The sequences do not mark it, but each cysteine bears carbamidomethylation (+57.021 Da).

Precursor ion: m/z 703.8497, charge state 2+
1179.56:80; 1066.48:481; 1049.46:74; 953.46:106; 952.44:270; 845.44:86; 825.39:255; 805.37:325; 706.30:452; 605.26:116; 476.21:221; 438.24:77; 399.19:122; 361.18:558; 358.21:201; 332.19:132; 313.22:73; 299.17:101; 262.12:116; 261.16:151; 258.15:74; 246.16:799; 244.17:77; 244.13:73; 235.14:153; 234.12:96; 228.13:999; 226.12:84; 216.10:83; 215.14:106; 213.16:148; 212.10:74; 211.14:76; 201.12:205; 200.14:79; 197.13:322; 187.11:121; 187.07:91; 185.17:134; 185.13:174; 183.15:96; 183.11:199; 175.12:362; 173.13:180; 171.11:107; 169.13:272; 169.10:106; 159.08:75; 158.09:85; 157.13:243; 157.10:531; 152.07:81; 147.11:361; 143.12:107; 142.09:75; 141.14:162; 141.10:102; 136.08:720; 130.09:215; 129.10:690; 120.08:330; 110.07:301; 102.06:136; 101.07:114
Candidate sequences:
1. GVAINFVTEN(+0.98)DAR (very high)
Modifications: deamidation on N10
Molecular formula: C60H95N17O22
Monoisotopic mass: 1405.6838 Da
Precursor mass error: +0.8 ppm
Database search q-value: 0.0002
Taxon: Caenorhabditis elegans
Residues whose order the peaks leave open: G1-V2
Assignments:
- b3, 228.13
- y2, 246.16
- a2, 129.10
- y3, 361.18
- b2, 157.10
- y9, 1066.48
- y6, 706.30
- y1, 175.12
- imm F, 120.08
- y7, 805.37
- y8, 952.44
- int. AI-CO, 157.13
- y4, 476.21
- int. VT, 201.12
- int. VT-H2O, 183.11
- int. VT-CO, 173.13
- int. AI, 185.13
- imm E, 102.06
- int. NF, 262.12
- y5, 605.26
- int. VA-CO, 143.12
- int. VA, 171.11
- int. AIN, 299.17
- int. NF-CO, 234.12
- int. DA, 187.07
- y1-NH3, 158.09
- y10, 1179.56
- a3, 200.14
- b5-NH3, 438.24
- int. DA-CO, 159.08

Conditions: Species listed for the study: Caenorhabditis elegans and Homo sapiens. Cleavage enzyme: trypsin. Setup: Q Exactive HF, HCD.